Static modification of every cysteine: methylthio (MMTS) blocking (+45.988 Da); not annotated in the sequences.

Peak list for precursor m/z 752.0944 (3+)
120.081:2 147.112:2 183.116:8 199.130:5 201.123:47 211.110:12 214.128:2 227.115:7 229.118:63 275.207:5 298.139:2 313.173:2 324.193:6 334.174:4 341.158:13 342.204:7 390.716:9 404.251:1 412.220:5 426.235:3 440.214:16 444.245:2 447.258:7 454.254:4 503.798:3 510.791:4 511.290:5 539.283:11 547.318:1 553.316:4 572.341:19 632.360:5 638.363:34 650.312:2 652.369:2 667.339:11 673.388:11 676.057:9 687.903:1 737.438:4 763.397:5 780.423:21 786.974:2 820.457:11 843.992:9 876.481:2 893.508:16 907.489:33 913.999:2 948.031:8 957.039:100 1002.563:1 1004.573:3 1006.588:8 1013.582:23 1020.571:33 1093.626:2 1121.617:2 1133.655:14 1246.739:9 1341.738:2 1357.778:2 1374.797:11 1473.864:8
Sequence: EVLPENVVQLILSFTPAEKK (prob. 99%)
Mods: none
Calculated mass: 2253.2620 Da
Intensity explained: 80%
Bonds covered: 16 of 19
Measured neutral mass: 2253.261 Da
What each peak is:
m/z 957.039: y17++
m/z 229.118: b2
m/z 201.123: a2
m/z 638.363: y17+++
m/z 1020.571: y9
m/z 907.489: y8
m/z 1013.582: y18++
m/z 572.341: y5
m/z 440.214: internal PENV
m/z 1133.655: y10
m/z 211.110: b2-H2O
m/z 1374.797: y12
m/z 820.457: y7
m/z 667.339: internal PENVVQ
m/z 673.388: y6
m/z 539.283: internal PENVV
m/z 1246.739: y11
m/z 843.992: y15++
m/z 676.057: y18+++
m/z 948.031: y17-H2O++
m/z 1473.864: y13
m/z 342.204: b3
m/z 324.193: b3-H2O
m/z 275.207: y2
m/z 511.290: y9++ M+1
m/z 763.397: b7-H2O
m/z 510.791: y9++
m/z 737.438: y13++
m/z 426.235: internal PAEK
m/z 1004.573: y18-H2O++
m/z 120.081: F immonium
m/z 1121.617: b10
m/z 298.139: internal PAE
m/z 1093.626: a10
m/z 1357.778: y12-NH3
m/z 147.112: y1
m/z 786.974: y14++
m/z 687.903: y12++
m/z 404.251: y3
m/z 1002.563: y9-H2O

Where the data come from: Sample origin: Heligmosomoides polygyrus bakeri. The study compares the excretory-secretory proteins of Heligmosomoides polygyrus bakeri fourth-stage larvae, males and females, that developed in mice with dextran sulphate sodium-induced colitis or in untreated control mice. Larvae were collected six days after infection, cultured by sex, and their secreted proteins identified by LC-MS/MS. The sample: material: excretory-secretory products; time: L4 stage (6 days post infection). Protease: trypsin. The mass spectrometer used for acquisition was LTQ Orbitrap Elite.